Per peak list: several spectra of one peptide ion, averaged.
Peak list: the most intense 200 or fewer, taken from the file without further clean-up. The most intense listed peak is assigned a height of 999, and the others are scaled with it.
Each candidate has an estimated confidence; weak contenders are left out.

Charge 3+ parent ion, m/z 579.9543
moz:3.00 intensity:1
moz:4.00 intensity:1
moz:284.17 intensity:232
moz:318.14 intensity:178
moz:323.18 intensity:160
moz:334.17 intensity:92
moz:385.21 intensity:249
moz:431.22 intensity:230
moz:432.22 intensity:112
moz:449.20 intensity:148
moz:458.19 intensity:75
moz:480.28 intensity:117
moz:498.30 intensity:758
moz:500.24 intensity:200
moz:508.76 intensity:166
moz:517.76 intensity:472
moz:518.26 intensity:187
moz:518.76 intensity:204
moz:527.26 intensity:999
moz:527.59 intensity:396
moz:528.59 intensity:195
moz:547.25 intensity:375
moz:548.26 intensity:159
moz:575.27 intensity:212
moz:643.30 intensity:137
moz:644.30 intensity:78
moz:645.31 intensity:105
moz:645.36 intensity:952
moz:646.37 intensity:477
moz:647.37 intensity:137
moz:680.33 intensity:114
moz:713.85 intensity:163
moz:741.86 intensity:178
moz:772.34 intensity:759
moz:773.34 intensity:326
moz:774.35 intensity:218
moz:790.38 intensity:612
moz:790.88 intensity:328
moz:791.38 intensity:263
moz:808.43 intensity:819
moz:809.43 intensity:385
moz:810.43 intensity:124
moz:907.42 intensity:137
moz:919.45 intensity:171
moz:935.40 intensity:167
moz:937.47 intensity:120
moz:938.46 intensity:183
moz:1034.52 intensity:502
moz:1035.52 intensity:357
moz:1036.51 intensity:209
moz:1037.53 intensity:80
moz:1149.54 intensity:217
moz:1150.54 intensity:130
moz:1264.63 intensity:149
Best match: GTPGYLDPEYFLTHK
Estimated probability: 99%
Modifications: none | Molecular formula: C82H116N18O24 | Intensity explained: 77% | Residues whose order the peaks leave open: G1-T2, G4-L6, H14-K15
Fragment assignments: y2 (284.17), PGY internal (318.14), y5^2+ (323.18), GYL internal (334.17), y3 (385.21), PGYL internal (431.22), PGYL internal isotope (432.22), GYLD internal (449.20), y4-H2O (480.28), y4 (498.30), y8-H2O^2+ (508.76), y8^2+ (517.76), y8^2+ isotope (518.26), y8^2+ 2nd isotope (518.76), y13^3+ (527.26), y13^3+ isotope (527.59), y9^2+ (575.27), PGYLDP internal (643.30), PGYLDP internal isotope (644.30), y5 (645.36), y5 isotope (646.37), y5 2nd isotope (647.37), y12^2+ (741.86), y13^2+ (790.38), y13^2+ isotope (790.88), y13^2+ 2nd isotope (791.38), y6 (808.43), y6 isotope (809.43), y6 2nd isotope (810.43), y7-H2O (919.45), y7 (937.47), y8 (1034.52), y8 isotope (1035.52), y8 2nd isotope (1036.51), y8 3rd isotope (1037.53), y9 (1149.54), y9 isotope (1150.54)

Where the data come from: The sample was sourced from Zea mays. Fragmentation by CID.